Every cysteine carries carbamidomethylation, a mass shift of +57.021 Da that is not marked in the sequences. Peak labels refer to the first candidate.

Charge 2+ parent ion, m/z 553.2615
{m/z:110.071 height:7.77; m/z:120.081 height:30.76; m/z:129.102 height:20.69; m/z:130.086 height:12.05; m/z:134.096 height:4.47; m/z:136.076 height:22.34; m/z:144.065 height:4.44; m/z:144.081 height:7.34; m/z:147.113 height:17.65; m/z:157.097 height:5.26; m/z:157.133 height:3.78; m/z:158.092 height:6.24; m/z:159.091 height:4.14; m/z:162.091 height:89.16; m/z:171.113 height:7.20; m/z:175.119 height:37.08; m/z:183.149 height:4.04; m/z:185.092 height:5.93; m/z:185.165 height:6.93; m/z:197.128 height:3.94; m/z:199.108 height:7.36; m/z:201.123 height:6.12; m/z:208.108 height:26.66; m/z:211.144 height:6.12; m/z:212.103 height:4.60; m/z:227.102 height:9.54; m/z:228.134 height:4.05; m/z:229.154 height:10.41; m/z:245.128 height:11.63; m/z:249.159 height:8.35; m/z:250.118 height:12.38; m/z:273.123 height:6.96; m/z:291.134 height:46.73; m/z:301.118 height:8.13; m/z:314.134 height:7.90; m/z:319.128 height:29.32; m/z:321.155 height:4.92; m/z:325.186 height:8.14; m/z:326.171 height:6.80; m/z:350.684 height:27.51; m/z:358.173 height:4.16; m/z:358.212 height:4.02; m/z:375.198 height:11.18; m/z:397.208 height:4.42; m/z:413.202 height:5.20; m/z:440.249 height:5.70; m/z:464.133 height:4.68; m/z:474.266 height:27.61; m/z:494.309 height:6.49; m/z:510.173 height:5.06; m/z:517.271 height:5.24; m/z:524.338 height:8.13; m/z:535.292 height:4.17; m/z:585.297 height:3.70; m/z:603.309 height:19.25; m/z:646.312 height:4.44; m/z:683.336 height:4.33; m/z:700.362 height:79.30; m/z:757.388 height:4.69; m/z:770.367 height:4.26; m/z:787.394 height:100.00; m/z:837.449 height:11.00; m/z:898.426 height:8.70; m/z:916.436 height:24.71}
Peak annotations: 175.119 y1 +R, 375.198 y3 +AE, 474.266 y4 +V, 603.309 y5 +E, 700.362 y6 +P, 350.684 y6++, 787.394 y7 +S, 916.436 y8 +E, 319.128 b2 +(ac)-FE, 158.092 y1-NH3, 358.173 y3-NH3, 585.297 y5-H2O, 683.336 y6-NH3, 770.367 y7-NH3, 898.426 y8-H2O, 301.118 b2-H2O, 162.091 a1, 291.134 a2, 157.097 SP-CO internal, 171.113 VA internal, 185.092 SP internal, 199.108 PE-CO internal, 227.102 PE internal, 314.134 ESP internal, 326.171 PEV internal, 397.208 PEVA internal, 413.202 SPEV internal, 120.081 imm(F)
Peptide call: (ac)-FESPEVAER (firm)
Modifications: acetylation on the N-terminus
Elemental formula: C48H72N12O18
Calculated mass: 1104.5088 Da
Protein match: Heterogeneous nuclear ribonucleoprotein M (HNRNPM, P52272)
Residues: 699-707
Organism: Homo sapiens
Observed mass: 1104.508 Da
Stretches of unproven order: A7-E8

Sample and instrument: Biological source: Homo sapiens. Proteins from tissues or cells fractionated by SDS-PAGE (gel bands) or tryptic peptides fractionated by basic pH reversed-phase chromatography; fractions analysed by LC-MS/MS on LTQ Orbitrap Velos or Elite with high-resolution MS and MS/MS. Sample conditions: clinical group: histologically normal; time: adult; material: testis; extract: SDS-PAGE gel protein fractionation; method: gel fractionation, LTQ Orbitrap Elite; fraction: 10. Digestion was done with trypsin. The experiment used HCD for fragmentation.